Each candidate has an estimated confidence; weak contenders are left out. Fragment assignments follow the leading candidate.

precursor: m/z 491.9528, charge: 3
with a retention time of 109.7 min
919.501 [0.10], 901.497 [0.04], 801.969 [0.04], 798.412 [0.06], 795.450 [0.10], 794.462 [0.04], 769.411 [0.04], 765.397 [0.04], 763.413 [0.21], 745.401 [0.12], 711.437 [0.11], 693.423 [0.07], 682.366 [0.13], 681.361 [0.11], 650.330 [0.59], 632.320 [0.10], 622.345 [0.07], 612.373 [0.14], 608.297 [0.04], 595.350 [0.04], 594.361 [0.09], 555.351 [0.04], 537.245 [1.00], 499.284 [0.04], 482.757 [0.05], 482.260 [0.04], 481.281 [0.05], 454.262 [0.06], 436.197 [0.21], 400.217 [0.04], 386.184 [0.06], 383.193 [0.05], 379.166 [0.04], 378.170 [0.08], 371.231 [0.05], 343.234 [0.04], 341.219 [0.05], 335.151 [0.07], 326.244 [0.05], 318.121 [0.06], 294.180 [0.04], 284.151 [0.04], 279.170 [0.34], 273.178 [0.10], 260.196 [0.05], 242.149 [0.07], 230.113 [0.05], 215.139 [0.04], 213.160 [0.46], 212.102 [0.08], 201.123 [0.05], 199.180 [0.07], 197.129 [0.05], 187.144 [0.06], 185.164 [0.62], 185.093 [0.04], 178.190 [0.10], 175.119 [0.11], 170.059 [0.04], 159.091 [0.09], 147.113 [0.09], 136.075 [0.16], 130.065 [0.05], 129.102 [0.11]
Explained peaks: y1 +R (175.119), y2 +C[+57.0215] (335.151), y3 +T (436.197), y4 +T (537.245), y5 +L (650.330), y6 +L (763.413), y8 +GV (919.501), b2 +VL (213.160), b3 +Q (341.219), b5 +TL (555.351), b6 +G (612.373), b7 +V (711.437), y2-NH3 (318.121), y5-H2O (632.320), y6-H2O (745.401), y8-H2O (901.497), y11-H2O++ (622.345), b6-H2O (594.361), b6-NH3 (595.350), b7-H2O (693.423), a2 (185.164), int TL-CO (187.144), int TL-H2O (197.129), int QT-H2O (212.102), int TL (215.139), int QT (230.113), int LQ (242.149), int VLL (326.244), int TLGV (371.231), int QTLG (400.217)
Match: VLQTLGVLLTTC[+57.0215]R
P(correct): 99%
Runners-up: nothing close
Mods: carbamidomethylation on C12 | Calculated monoisotopic mass: 1472.8385 Da | Error: -1.3 ppm | Share of listed intensity explained: 66% | Backbone bonds with an ion: 10 of 12 | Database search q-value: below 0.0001 | Protein: Nucleotide exchange factor SIL1 (SIL1, Q9H173) | Species: Homo sapiens | Observed mass: 1472.837 Da | Stretches of unproven order: V1-L2, T4-L5

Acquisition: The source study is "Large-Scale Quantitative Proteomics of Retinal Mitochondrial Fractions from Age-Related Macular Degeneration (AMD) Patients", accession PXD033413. Organism(s): Homo sapiens. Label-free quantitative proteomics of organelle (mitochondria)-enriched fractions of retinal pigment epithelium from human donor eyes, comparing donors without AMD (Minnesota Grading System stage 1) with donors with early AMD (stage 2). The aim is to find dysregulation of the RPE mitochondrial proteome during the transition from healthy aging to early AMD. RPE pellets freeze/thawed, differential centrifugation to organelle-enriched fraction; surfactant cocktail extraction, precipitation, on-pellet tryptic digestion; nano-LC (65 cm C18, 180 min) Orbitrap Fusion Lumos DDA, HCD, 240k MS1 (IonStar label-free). Sample conditions: material: retinal pigment epithelium, organelle-enriched fraction; clinical group: early AMD (Minnesota Grading System stage 2). Proteolysis was carried out with trypsin. For these measurements the instrument was Orbitrap Fusion Lumos.